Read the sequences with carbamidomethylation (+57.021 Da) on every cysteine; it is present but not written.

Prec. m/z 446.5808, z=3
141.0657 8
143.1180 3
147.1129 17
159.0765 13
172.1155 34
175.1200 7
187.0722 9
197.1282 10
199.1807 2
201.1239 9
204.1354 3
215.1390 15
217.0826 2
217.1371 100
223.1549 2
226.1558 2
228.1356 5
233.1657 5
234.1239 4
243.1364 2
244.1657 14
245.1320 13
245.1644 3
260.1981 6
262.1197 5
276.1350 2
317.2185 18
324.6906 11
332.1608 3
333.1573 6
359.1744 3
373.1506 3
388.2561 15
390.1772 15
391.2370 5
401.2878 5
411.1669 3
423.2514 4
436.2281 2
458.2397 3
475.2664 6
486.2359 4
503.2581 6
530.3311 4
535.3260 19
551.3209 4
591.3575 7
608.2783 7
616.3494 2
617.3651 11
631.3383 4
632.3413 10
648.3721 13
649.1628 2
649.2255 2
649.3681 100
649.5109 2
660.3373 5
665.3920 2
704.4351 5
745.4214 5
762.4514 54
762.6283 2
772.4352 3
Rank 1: HLNADGLSELIR
P(correct): 90%
Alternative assignments: n/a
PTMs: none
Molecular formula: C57H96N18O19
Monoisotopic mass: 1336.7099 Da
Precursor mass error: +8.0 ppm
Intensity explained: 6%
Cleavages seen: 7 of 11
Precursor neutral mass: 1336.721 Da
Ions assigned:
| m/z | ion |
|---|---|
| 617.3651 | y5 |
| 608.2783 | b6 |
| 175.1200 | y1 |
| 401.2878 | y3 |
| 530.3311 | y4 |
| 436.2281 | b4 |
| 276.1350 | b5²⁺ |
| 223.1549 | a2 |

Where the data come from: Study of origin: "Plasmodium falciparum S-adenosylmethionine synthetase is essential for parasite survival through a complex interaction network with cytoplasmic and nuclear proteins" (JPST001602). Conditions of this sample: organism: Plasmodium falciparum; strain: NF54; extract: streptavidin pull-down of biotinylated proteins; method: nanoLC-MS/MS Orbitrap Exploris 480 DDA positive mode. Proteins were subjected to digestion with trypsin. Dissociation method: HCD.